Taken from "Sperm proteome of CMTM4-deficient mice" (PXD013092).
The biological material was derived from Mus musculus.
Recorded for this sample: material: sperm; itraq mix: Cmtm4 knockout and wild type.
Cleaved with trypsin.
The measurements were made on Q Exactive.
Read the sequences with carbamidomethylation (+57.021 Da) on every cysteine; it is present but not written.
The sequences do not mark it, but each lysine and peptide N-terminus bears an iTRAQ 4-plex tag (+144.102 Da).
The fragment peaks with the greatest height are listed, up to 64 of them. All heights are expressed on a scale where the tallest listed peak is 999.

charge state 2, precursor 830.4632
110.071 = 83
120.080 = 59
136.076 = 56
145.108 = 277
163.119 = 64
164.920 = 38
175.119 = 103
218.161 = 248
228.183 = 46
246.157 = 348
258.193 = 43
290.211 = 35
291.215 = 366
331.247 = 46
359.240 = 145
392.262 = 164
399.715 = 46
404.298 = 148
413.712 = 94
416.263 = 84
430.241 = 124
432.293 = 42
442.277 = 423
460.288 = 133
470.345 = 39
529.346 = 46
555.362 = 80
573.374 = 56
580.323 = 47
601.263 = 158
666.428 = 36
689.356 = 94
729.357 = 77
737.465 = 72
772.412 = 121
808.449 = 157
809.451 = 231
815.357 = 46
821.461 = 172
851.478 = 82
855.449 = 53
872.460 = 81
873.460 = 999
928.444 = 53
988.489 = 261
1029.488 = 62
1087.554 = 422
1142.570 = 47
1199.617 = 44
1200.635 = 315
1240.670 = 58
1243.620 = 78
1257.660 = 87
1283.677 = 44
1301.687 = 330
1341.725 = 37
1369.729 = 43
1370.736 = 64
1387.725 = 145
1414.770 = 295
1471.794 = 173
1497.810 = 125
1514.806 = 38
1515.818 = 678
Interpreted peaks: 291.215 (y1) | 392.262 (y2) | 580.323 (y4) | 851.478 (y7) | 988.489 (y8) | 1087.554 (y9) | 1200.635 (y10) | 1301.687 (y11) | 1414.770 (y12) | 246.157 (b1) | 359.240 (b2) | 460.288 (b3) | 573.374 (b4) | 809.451 (b6) | 1283.677 (y11-H2O) | 442.277 (b3-H2O) | 555.362 (b4-H2O) | 218.161 (a1) | 331.247 (a2) | 432.293 (a3) | 821.461 (prec-H2O^2) | 145.108 (tag ion)
Best match: TLTIVDTGIGMTK, carrying a sodium ion in place of a proton (+21.982 Da) at an undetermined site
Match confidence: 45%
Next best: TLTLVDTGIGMTK, carrying a sodium ion in place of a proton (+21.982 Da) at an undetermined site, 45%
These differ only by I and L, which have the same mass.
Measured neutral mass: 1658.912 Da